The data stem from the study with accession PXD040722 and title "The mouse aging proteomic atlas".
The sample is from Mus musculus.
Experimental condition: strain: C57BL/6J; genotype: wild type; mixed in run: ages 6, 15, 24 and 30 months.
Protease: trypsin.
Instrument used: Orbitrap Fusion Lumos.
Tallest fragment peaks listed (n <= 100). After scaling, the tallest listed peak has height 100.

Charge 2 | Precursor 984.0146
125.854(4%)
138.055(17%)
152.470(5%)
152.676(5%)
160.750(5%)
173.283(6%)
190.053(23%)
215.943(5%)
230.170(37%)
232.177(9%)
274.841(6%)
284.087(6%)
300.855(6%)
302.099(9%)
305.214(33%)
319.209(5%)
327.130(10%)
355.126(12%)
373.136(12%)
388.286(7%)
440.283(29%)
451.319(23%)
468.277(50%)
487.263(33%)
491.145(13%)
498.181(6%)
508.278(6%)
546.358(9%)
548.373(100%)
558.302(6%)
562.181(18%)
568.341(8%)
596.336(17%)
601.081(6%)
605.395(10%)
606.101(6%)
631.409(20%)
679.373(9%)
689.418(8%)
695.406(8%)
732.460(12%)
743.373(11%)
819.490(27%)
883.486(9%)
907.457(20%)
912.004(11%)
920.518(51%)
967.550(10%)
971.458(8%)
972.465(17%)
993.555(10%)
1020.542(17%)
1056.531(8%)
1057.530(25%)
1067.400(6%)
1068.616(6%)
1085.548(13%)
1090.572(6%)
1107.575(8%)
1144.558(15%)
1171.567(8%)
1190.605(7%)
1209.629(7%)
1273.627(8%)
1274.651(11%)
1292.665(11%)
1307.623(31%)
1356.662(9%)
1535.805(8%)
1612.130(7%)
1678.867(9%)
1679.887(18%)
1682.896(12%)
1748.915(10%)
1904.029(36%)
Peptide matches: {"[TMTpro]-YQM[Oxidation]NNISTM[Oxidation]PK[TMTpro]": "near certain, 99%"}
Modifications: a TMTpro tag on the N-terminus, oxidation on M3, oxidation on M9 and a TMTpro tag on K11
Molecular formula: C72[13C]14H141N17[15N]4O26S2
Calculated mass: 1966.0149 Da
Explained intensity: 38%
Bonds covered: 9 of 10
Taxon: Mus musculus
Measured neutral mass: 1966.015 Da
Order not shown by the fragments: none
Assignments:
whole tag	305.214
a1	440.283
y1	451.319
b1	468.277
y2	548.373
a2	568.341
b2	596.336
y3-CH4SO	631.409
b3-CH4SO	679.373
y3	695.406
y4-CH4SO	732.460
b3	743.373
y5-CH4SO	819.490
y5	883.486
b5-CH4SO	907.457
b5	971.458
b6-CH4SO	1020.542
b7-CH4SO	1107.575
b7	1171.567